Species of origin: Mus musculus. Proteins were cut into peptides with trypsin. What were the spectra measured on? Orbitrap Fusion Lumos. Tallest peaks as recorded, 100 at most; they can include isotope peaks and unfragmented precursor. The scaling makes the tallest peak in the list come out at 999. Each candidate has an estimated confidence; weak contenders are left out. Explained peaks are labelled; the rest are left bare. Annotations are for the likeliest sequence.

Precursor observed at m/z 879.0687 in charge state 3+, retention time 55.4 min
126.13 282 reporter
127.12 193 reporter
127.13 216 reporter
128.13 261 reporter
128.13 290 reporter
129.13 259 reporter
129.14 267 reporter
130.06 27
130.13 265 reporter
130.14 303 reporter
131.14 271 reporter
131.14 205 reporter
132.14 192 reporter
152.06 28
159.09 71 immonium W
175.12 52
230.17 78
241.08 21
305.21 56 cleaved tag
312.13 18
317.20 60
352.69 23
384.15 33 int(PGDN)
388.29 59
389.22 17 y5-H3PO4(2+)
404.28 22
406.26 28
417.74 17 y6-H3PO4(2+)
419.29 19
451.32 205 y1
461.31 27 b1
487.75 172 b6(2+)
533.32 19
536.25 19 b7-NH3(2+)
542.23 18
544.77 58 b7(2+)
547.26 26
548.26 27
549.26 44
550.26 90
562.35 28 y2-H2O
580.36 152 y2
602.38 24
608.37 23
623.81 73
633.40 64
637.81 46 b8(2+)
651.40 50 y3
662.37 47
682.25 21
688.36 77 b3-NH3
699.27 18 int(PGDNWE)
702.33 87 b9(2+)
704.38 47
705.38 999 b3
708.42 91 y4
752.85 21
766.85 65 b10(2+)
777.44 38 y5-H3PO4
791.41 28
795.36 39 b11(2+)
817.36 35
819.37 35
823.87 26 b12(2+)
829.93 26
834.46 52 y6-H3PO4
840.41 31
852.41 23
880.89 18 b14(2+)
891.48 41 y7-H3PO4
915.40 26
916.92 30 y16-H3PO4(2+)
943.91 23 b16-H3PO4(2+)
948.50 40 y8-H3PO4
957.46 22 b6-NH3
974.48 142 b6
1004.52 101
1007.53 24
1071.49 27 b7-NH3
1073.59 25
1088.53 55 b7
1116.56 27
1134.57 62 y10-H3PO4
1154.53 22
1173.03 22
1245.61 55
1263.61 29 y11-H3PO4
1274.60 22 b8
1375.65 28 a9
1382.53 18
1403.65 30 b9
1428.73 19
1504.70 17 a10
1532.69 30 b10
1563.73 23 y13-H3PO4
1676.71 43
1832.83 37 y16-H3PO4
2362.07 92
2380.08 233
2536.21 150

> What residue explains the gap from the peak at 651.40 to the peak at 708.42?
Between the peaks lies a gap of 57.02, matching glycine (G), for which the residue mass is 57.02.

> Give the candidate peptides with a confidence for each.
[TMTpro]-REDPGDNWEEGGGGS[Phospho]GAEK[TMTpro]
Confidence: 99%

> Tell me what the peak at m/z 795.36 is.
At m/z 795.36: b11(2+), corresponding to the first 11 residues (REDPGDNWEEG), charge 2+.